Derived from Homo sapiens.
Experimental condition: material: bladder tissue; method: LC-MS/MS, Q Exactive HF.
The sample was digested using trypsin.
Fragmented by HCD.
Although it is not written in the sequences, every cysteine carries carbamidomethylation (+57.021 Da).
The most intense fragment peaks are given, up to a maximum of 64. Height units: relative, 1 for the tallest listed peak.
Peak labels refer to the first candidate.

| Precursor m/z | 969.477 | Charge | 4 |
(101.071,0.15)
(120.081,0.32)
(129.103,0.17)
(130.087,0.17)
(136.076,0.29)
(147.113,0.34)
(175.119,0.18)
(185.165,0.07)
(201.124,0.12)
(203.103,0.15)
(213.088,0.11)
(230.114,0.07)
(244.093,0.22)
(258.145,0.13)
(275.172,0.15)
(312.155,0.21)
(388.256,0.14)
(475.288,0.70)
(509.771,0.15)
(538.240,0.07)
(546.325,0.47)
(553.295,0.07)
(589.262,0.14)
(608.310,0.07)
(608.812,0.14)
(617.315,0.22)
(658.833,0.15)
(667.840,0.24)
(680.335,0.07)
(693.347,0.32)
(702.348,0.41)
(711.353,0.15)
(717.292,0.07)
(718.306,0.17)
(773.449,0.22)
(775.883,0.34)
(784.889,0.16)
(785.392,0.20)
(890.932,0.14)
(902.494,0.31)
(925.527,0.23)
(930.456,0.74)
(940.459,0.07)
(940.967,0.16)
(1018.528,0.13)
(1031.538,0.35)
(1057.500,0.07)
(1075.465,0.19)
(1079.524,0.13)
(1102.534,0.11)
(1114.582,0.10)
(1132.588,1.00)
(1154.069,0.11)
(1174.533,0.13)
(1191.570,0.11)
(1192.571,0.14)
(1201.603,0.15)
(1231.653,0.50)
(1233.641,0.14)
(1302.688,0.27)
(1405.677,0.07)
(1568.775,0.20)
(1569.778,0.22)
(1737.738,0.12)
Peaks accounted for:
y1+ +K	147.11
y2+ +Q	275.17
y3+ +L	388.26
y4+ +S	475.29
y5+ +A	546.33
y7+ +NI	773.45
y8+ +E	902.49
y9+ +E	1031.54
y10+ +T	1132.59
y11+ +V	1231.65
y12+ +A	1302.69
b9+	1018.53
b9++	509.77
b11++ +SQ	617.32
b12++ +T	667.84
b13++ +S	711.35
b14+ +F	1568.78
b14++	784.89
b16++ +PD	890.93
b17++ +V	940.46
y1-H2O+	129.10
y1-NH3+	130.09
y2-NH3+	258.15
y10-H2O+	1114.58
b11-H2O++	608.31
b12-H2O++	658.83
b13-H2O++	702.35
b14-H2O++	775.88
VT internal	201.12
PD internal	213.09
QT internal	230.11
NE internal	244.09
PDV internal	312.16
PDVYN internal	589.26
PDVYNE internal	718.31
immonium Q	101.07
immonium F	120.08
immonium Y	136.08
b11-H2O++ isotope	608.81
b14++ isotope	785.39
b17++ isotope	940.97
b14+ isotope	1569.78
Hits:
1) LPLQQHETASQTSFPDVYNEGTQAVTEENIASLQK with an M+1 precursor [high]
Chemical formula: C167H261N45O61
Protein: Golgin subfamily B member 1 (GOLGB1, Q14789)
Location: 441-475
Taxon: Homo sapiens